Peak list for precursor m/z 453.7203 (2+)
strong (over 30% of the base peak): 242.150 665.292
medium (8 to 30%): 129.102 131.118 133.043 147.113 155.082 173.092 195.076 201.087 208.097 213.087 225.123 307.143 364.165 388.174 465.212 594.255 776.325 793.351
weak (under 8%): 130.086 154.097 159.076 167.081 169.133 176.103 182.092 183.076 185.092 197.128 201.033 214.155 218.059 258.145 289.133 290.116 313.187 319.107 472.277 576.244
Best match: LQAETGC(+57.02)K
P(correct): 99%
Formula: C36H63N11O14S
Monoisotopic mass: 905.4277 Da
Bond coverage: 7 of 7
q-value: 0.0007
Protein's organism: Mytilus galloprovincialis
Order not shown by the fragments: none
Matched peaks: 147.11: y1, 307.14: y2, 364.17: y3, 465.21: y4, 594.26: y5, 665.29: y6, 793.35: y7, 242.15: b2, 313.19: b3, 129.10: y1-18, 130.09: y1-17, 289.13: y2-18, 290.12: y2-17, 576.24: y5-18, 776.33: y7-17, 388.17: y7-18^2, 225.12: b2-17, 214.16: a2, 159.08: int. TG, 173.09: int. AE-28, 183.08: int. AE-18, 201.09: int. AE, 218.06: int. GC(+57.02), 319.11: int. TGC(+57.02), 133.04: immonium C(cam)

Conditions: The sample is from Mytilus galloprovincialis. Recorded for this sample: material: digestive gland. The peptides result from digestion with trypsin. Instrument of acquisition: LTQ Orbitrap Velos.